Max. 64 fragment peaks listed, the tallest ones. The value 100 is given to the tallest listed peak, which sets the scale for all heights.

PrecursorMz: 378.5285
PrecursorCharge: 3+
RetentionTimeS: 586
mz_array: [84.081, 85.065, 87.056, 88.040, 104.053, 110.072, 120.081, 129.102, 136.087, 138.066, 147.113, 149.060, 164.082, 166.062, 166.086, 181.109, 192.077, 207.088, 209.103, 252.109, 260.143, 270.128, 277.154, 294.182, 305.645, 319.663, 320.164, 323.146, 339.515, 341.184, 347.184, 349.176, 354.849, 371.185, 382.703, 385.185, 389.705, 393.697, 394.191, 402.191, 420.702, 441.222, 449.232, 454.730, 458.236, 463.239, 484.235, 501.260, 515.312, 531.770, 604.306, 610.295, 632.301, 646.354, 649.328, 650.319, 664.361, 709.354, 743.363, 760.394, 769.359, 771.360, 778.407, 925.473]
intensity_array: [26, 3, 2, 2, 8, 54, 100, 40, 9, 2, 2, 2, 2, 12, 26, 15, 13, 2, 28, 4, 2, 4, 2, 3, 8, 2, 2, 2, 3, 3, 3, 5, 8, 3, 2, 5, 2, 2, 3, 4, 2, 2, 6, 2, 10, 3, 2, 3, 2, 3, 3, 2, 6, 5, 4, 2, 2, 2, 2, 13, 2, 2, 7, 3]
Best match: AHNMRVMKF
Certainty: high, 99%
Modified residues: none
Elemental formula: C49H80N16O11S2
Precursor error: +0.2 ppm
Organism: Homo sapiens
Fragment assignments: 84.081 [K-NH3 immonium], 87.056 [N immonium], 104.053 [M immonium], 110.072 [H immonium], 120.081 [F immonium], 166.086 [y1], 181.109 [a2], 209.103 [b2], 252.109 [internal HN], 260.143 [internal MK], 277.154 [y2-NH3], 294.182 [y2], 305.645 [b5^2], 323.146 [b3], 354.849 [y8^3], 402.191 [internal NMR], 420.702 [b7^2], 454.730 [y7-NH3^2], 463.239 [y7^2], 501.260 [internal NMRV], 515.312 [internal RVMK], 531.770 [y8^2], 610.295 [b5], 709.354 [b6], 925.473 [y7]

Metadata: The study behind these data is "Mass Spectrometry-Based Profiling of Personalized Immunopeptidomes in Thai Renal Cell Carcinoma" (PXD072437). The sample was taken from Homo sapiens. Recorded for this sample: material: kidney tumour tissue; clinical group: renal cell carcinoma; extract: HLA class I immunopeptides (W6/32 immunoprecipitation); fraction: 2. No digest: the peptides were measured without adding a protease. The data come from Q Exactive HF.